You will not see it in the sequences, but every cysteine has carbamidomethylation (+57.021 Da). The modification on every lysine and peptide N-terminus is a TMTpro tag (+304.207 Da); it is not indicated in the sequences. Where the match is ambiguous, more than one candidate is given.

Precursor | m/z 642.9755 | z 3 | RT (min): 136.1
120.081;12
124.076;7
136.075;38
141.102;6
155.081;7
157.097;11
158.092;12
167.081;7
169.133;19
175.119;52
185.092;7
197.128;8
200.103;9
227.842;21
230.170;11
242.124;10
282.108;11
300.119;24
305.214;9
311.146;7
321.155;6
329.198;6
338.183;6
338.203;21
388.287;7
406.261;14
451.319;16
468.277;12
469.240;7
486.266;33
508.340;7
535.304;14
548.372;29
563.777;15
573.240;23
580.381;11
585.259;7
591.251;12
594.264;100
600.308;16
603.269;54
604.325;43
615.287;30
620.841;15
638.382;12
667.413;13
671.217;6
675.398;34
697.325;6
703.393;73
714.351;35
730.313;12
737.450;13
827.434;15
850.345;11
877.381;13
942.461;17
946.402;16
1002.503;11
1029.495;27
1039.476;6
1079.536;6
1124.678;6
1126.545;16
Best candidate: TES[Phospho]VPSDINNPVDR, probability 99%
Mods: phosphorylation on S3
Molecular formula: C71[13C]7H129N20[15N]2O32P
Monoisotopic mass: 1925.9056 Da
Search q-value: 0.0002
Species: Homo sapiens
Precursor neutral mass: 1925.905 Da
Annotated peaks: y1 at 175.119, y4 at 486.266, y5 at 600.308, y6 at 714.351, y7 at 827.434, y8 at 942.461, y9 at 1029.495, y10 at 1126.545, y10^2+ at 563.777, b1 at 406.261, b2 at 535.304, y1-NH3 at 158.092, y4-NH3 at 469.240, y6-NH3 at 697.325, b3-H3PO4 at 604.325, b4-H3PO4 at 703.393, b7-H3PO4 at 1002.503, internal PSD-H2O at 282.108, internal PSD at 300.119, whole tag at 305.214

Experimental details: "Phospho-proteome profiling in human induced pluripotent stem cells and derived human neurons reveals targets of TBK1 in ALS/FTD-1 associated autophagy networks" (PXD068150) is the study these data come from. Organism: Homo sapiens. The sample: method: TMTpro 18-plex, Orbitrap HCD MS2. Digest: trypsin. The method of fragmentation was HCD.